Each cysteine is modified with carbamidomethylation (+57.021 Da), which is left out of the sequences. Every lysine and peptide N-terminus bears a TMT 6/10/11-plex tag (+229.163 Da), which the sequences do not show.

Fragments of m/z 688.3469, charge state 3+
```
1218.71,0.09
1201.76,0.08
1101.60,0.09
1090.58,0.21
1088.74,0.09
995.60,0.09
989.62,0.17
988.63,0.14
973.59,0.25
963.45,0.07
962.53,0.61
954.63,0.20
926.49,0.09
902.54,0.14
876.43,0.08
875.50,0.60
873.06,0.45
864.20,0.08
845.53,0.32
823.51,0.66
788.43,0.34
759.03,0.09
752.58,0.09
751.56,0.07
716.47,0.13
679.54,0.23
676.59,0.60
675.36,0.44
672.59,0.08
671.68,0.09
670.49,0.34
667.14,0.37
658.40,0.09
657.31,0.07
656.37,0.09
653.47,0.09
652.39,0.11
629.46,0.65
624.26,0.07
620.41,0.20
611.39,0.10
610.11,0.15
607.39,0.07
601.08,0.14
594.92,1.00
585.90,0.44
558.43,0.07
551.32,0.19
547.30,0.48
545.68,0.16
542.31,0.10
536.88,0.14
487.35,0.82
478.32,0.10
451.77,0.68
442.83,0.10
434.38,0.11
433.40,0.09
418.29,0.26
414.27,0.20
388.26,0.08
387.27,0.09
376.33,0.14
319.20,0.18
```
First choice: AIGSASEGAQSSLQEVYH 99%
PTMs: only the fixed ones
Precursor error: +0.9 ppm
Share of listed intensity explained: 68%
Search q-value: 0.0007
Protein: Proteasome subunit alpha type-5 (PSMA5, P28066)
Precursor neutral mass: 2062.019 Da
Cleavage: one end was not made by the enzyme
Ion assignments: y2+ = 319.20 | y3+ = 418.29 | y4+ = 547.30 | y5+ = 675.36 | y6+ = 788.43 | y7+ = 875.50 | y8+ = 962.53 | y9+ = 1090.58 | y9++ = 545.68 | y11+ = 1218.71 | y11++ = 610.11 | b2+ = 414.27 | b4+ = 558.43 | b5+ = 629.46 | b6+ = 716.47 | b7+ = 845.53 | b8+ = 902.54 | b9+ = 973.59 | b9++ = 487.35 | b10+ = 1101.60 | b10++ = 551.32 | b11++ = 594.92 | b14++ = 759.03 | b15++ = 823.51 | b16++ = 873.06 | b17++ = 954.63 | y9-H2O++ = 536.88 | b5-H2O+ = 611.39 | b9-H2O++ = 478.32 | b10-H2O++ = 542.31 | b11-H2O++ = 585.90 | b16-H2O++ = 864.20 | y7+ isotope = 876.43 | y8+ isotope = 963.45

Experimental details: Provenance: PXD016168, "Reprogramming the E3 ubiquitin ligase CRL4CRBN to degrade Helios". Derived from Homo sapiens. Conditions of this sample: run type: fraction series; strain: Jurkat; material: cells; health: T-cell acute lymphoblastic leukemia cell line; time: 4 hours; tmt channels: vehicle (DMSO) x3, ALV1 1 µM, ALV2 1 µM; fraction: 15. The protease here was trypsin. Instrument: Orbitrap Fusion Lumos, CID. The fragment scans are low resolution (about ±0.5 m/z).